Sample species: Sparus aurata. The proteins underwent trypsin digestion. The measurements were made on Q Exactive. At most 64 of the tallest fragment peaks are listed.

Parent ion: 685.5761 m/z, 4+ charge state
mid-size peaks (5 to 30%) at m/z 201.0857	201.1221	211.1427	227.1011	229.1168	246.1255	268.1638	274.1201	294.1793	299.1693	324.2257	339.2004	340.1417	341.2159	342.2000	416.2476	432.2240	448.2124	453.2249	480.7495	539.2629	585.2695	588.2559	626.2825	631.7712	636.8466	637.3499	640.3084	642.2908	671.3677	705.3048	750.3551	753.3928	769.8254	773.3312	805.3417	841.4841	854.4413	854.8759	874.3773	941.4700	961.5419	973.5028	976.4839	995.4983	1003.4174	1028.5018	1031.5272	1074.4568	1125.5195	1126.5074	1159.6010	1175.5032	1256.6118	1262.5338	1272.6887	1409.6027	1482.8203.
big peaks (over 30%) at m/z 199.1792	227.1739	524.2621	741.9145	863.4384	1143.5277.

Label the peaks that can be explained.
863.44 b8 | 524.26 b5 | 642.29 y6 | 750.36 b7 | 874.38 y8 | 1003.42 y9 | 1074.46 y10 | 453.22 b4 | 340.14 b3 | 773.33 y7 | 1262.53 y12 | 268.16 PAV internal | 805.34 y15++ | 631.77 y12++ | 1175.50 y11 | 1031.53 b10 | 448.21 y4 | 705.30 y13++ | 480.75 b9++ | 769.83 y14++ | 588.26 y11++ | 339.20 PAVA internal | 854.88 y16++ | 1409.60 y13 | 432.22 b8++ | 585.27 y5 | 626.28 y18+++

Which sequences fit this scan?
MAHLAPELPAVAEFSTAETMGHSADR [very high, 99%]

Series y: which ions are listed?
y4, y5, y6, y7, y8, y9, y10, y11, y12, y13, y14, y15, y16 and y18.

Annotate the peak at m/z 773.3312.
The ion at m/z 773.3312 is y7, corresponding to the last 7 residues (MGHSADR), charge 1+.

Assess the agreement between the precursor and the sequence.
-1.4 ppm, based on a calculated m/z of 685.5771.